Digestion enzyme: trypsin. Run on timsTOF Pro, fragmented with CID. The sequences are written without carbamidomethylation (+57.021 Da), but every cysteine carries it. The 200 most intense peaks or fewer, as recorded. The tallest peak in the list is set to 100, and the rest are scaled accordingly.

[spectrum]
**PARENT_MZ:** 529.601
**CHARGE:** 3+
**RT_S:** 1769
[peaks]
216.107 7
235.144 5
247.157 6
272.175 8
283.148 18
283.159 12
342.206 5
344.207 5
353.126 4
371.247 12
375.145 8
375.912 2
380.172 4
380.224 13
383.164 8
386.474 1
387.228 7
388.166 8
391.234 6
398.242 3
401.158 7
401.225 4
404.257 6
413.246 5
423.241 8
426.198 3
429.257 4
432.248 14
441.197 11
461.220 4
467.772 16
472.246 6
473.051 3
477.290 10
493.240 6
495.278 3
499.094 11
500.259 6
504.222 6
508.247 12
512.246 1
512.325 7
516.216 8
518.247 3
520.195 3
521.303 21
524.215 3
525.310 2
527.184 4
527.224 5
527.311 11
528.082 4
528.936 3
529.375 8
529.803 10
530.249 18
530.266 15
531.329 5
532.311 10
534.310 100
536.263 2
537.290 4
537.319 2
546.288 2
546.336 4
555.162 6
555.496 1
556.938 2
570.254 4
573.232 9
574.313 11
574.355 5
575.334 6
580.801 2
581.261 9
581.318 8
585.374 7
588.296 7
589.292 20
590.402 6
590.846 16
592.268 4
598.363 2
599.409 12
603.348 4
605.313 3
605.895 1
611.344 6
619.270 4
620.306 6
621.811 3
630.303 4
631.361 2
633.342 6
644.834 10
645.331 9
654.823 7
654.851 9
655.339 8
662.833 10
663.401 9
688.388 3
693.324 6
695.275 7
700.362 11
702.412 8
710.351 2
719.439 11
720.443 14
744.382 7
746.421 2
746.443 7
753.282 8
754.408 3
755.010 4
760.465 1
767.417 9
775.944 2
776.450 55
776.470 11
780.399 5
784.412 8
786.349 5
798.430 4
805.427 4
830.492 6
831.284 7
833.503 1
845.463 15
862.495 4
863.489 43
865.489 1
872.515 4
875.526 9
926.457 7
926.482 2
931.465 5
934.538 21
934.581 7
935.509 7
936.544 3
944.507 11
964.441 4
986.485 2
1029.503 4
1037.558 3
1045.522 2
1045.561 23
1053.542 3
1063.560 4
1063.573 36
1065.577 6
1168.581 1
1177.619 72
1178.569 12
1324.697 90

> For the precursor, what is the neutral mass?
By the relation M = (m/z − 1.00728) × 3, M is 1585.781 Da.

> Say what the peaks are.
272.175 is y2 +PR | 371.247 is y3 +V | 534.310 is y4 +Y | 719.439 is y6 +GK | 776.450 is y7 +G | 863.489 is y8 +S | 432.248 is y8²⁺ | 934.538 is y9 +A | 467.772 is y9²⁺ | 1063.573 is y10 +E | 1177.619 is y11 +N | 1324.697 is y12 +F | 744.382 is y13²⁺ +Y | 702.412 is y6-NH3 | 423.241 is y8-H2O²⁺ | 1045.561 is y10-H2O | 580.801 is y11-NH3²⁺ | 235.144 is a2

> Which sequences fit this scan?
VYFNEASGGKYVPR - near certain, 99%

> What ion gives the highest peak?
Assignment for m/z 534.310: y4, i.e. the last 4 residues (YVPR), charge 1+.